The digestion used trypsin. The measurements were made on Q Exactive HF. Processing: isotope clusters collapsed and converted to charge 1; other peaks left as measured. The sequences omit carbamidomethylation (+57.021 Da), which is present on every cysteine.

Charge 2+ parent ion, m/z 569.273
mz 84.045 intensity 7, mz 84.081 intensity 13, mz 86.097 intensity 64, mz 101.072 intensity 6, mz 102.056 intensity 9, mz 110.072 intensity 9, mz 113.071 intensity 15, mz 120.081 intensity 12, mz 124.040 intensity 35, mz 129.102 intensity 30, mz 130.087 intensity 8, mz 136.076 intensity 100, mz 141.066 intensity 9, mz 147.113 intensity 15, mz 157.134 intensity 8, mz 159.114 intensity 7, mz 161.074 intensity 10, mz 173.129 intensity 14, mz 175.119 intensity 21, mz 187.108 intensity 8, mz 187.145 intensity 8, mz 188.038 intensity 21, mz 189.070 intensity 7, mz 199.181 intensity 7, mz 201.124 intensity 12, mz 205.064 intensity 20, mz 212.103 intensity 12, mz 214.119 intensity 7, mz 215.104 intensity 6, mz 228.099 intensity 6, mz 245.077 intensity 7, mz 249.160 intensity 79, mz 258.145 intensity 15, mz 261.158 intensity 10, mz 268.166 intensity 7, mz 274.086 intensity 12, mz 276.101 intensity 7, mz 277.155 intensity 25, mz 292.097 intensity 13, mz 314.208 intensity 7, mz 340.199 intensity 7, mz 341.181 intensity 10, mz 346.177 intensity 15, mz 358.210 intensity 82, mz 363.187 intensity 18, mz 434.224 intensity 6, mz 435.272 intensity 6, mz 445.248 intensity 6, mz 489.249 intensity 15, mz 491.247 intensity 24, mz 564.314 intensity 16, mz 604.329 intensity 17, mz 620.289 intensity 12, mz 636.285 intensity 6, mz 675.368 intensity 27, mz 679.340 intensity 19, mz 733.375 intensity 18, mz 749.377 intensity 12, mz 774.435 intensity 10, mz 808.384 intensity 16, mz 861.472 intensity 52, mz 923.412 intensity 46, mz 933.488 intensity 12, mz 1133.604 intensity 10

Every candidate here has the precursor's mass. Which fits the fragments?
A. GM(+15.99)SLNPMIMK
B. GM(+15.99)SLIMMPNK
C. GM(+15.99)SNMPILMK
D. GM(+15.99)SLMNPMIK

Option B. Totals of matched b and y ions: 5 for A, 9 for B, 4 for C and 5 for D.

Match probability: 0.99
Interpreted peaks: 358.210 y3, 86.097 immonium L/I, 129.102 y1-H2O, 205.064 b2, 733.375 y6, 147.113 y1, 489.249 y4, 292.097 b3, 84.081 immonium K-NH3, 274.086 b3-H2O, 620.289 y5, 933.488 y8, 261.158 y2, 341.181 y3-NH3, 141.066 b2-CH4SO, 130.087 y1-NH3, 314.208 internal-SLI, 340.199 y3-H2O, 445.248 internal-SLIM, 228.099 b3-CH4SO